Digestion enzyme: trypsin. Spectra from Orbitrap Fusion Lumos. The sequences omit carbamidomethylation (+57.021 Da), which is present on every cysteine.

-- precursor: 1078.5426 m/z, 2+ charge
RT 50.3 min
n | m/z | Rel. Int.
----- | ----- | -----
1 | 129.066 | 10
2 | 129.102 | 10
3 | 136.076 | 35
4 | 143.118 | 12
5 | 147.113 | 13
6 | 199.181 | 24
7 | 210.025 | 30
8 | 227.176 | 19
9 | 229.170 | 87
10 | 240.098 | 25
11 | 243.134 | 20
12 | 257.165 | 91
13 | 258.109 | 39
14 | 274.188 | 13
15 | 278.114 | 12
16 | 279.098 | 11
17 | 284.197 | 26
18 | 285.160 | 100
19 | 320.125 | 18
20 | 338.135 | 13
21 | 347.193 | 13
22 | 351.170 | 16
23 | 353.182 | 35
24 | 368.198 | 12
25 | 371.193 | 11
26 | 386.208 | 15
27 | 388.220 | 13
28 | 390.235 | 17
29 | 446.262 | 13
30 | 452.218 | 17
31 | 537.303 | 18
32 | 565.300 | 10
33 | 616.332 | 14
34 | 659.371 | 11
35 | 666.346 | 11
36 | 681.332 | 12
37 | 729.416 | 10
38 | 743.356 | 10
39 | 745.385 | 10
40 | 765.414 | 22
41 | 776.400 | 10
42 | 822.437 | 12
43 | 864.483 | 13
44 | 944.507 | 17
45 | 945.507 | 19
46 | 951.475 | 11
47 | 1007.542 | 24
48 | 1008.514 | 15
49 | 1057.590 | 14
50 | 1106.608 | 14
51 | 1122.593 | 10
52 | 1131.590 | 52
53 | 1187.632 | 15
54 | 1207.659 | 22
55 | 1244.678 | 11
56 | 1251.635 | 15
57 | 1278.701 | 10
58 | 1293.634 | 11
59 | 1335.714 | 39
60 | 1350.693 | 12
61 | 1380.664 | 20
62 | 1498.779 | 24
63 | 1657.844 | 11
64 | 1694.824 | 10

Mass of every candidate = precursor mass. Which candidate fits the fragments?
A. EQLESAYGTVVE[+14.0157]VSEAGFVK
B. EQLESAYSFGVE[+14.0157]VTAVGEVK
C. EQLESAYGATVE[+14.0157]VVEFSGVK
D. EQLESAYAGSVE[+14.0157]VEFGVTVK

Pick C, EQLESAYGATVE[+14.0157]VVEFSGVK. Matching the b and y ions to the spectrum gives 6 for A, 6 for B, 14 for C and 6 for D.

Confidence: good, 90%
Annotation:
* 1335.714 = y13
* 258.109 = b2
* 353.182 = b3-H2O
* 136.076 = immonium Y
* 240.098 = b2-H2O
* 1498.779 = y14
* 1007.542 = y9
* 1207.659 = y11
* 765.414 = y7
* 537.303 = y5
* 390.235 = y4
* 1106.608 = y10
* 147.113 = y1
* 864.483 = y8
* 666.346 = y6
* 371.193 = b3
* 129.102 = y1-H2O
* 776.400 = y15-H2O++
* 1278.701 = y12